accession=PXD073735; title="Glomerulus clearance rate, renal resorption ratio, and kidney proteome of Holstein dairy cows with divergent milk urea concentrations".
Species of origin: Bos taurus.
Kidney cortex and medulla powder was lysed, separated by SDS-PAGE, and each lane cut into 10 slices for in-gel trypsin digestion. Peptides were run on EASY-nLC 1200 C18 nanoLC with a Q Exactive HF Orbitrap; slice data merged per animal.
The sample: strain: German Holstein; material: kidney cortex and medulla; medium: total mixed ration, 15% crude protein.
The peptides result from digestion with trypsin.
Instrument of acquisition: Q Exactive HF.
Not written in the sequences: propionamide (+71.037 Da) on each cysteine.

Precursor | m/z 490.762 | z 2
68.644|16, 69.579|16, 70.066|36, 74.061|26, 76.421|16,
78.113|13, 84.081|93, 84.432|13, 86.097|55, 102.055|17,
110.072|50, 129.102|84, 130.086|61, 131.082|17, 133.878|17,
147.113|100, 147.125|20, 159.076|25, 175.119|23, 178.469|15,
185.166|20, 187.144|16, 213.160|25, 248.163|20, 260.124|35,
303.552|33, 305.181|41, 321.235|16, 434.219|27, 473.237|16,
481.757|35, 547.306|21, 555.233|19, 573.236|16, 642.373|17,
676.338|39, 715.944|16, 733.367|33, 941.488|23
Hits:
1. RNYIEGTK [very high, 99%]
Mods: none; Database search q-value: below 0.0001; Protein: Cytosolic non-specific dipeptidase (CNDP2, Q3ZC84); Position in protein: 454-461; Measured neutral mass: 979.509 Da
Peak annotations:
| m/z | ion |
|---|---|
| 147.113 | y1 |
| 248.163 | y2 |
| 305.181 | y3 |
| 434.219 | b3 |
| 547.306 | b4 |
| 676.338 | b5 |
| 733.367 | b6 |
| 129.102 | y1-H2O |
| 130.086 | y1-NH3 |
| 481.757 | p-H2O 2+ |
| 74.061 | immonium T |
| 84.081 | immonium K-NH3 |
| 86.097 | immonium L/I |
| 102.055 | immonium E |